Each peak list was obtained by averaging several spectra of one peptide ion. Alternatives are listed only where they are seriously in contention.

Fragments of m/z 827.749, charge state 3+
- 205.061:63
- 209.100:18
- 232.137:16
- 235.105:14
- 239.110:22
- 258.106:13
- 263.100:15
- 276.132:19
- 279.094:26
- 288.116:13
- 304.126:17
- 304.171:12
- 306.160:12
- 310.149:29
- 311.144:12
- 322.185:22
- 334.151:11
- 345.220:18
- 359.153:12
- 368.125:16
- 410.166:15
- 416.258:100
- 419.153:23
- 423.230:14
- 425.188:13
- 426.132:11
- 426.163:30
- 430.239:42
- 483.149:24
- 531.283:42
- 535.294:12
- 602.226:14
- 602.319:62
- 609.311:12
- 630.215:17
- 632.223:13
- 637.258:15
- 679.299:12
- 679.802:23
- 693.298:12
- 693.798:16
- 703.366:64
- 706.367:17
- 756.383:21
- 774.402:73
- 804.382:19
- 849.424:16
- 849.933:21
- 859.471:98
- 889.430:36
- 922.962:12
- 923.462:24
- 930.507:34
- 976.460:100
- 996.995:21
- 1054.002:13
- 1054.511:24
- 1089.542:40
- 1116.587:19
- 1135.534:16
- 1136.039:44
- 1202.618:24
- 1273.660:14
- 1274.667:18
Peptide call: AVYNNGQAEGLTFWAPNINVFR, toss-up, 60%
Assigned peaks: 304.171 = y2-H2O+; 322.185 = y2+; 430.239 = y7++; 535.294 = y4+; 859.471 = y7+; 922.962 = y16-H2O++; 923.462 = y16-NH3++; 930.507 = y8+; 1116.587 = y9+

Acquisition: Taxonomy: Zea mays. Fragmentation used: CID.